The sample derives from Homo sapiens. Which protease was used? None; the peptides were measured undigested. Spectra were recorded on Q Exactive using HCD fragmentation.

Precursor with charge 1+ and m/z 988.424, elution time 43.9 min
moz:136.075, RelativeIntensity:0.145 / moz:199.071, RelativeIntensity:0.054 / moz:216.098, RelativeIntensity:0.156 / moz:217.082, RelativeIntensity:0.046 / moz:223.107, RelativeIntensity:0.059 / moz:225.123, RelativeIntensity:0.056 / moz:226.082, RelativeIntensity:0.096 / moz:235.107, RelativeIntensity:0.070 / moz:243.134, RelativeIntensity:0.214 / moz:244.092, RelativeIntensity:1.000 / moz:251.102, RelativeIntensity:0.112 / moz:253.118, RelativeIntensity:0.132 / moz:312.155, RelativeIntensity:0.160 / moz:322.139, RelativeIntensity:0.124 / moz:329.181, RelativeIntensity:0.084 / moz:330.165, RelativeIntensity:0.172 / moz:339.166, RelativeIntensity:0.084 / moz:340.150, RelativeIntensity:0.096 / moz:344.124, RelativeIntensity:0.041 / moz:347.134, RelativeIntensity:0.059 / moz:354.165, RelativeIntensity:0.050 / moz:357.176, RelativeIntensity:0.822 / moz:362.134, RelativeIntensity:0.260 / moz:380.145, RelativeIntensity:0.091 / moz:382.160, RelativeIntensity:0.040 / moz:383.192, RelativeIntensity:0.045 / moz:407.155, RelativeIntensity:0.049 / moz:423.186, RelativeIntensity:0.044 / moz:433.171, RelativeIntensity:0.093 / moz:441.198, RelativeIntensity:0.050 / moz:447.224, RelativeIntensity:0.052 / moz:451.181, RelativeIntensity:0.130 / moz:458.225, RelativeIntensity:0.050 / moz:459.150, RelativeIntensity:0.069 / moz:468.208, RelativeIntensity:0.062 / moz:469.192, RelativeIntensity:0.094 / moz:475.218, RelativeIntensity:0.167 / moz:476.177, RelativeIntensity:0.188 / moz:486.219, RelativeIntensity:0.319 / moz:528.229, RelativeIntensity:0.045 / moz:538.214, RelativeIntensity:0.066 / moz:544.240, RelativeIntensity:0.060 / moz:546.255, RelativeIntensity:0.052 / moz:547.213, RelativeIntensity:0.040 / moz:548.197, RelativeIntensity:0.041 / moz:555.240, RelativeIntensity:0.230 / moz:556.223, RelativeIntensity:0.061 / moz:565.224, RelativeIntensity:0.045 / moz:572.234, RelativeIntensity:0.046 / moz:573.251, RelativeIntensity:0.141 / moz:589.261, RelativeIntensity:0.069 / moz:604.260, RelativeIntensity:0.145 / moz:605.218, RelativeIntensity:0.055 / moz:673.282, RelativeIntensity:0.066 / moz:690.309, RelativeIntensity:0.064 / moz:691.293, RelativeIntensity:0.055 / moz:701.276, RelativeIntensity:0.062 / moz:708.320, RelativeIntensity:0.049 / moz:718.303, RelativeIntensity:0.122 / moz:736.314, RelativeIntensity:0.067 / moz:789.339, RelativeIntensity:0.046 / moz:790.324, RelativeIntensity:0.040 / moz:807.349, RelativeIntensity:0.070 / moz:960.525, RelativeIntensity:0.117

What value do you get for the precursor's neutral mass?
Take the m/z, subtract 1.00728, multiply what remains by 1, and you get 987.417 Da.

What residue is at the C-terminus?
Tyrosine, symbol Y.

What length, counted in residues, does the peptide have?
Number of residues: 8.

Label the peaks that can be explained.
y2 253.12 | b2 244.09 | b3 357.18 | b4 486.22 | b5 573.25 | b6 736.31 | b7 807.35 | y2-H2O 235.11 | b4-H2O 468.21 | b4-NH3 469.19 | b5-H2O 555.24 | b5-NH3 556.22 | b6-H2O 718.30 | b7-H2O 789.34 | b7-NH3 790.32 | a2 216.10 | a3 329.18 | a4 458.23 | a6 708.32 | internal ES-H2O 199.07 | internal ES 217.08 | internal SY-CO 223.11 | internal EL-H2O 225.12 | internal EL 243.13 | internal SY 251.10 | internal LES-H2O 312.16 | internal SYA 322.14 | internal LES 330.17 | internal ESY-H2O 362.13 | internal ESY 380.15 | internal ESYA 451.18 | immonium Y 136.08

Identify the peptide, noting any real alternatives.
NELESYAY 0.99

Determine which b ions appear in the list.
b2, b3, b4, b5, b6 and b7.

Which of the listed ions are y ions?
y2.

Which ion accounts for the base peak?
The identity of the m/z 244.092 peak is b2: the first 2 residues (NE), charge 1+.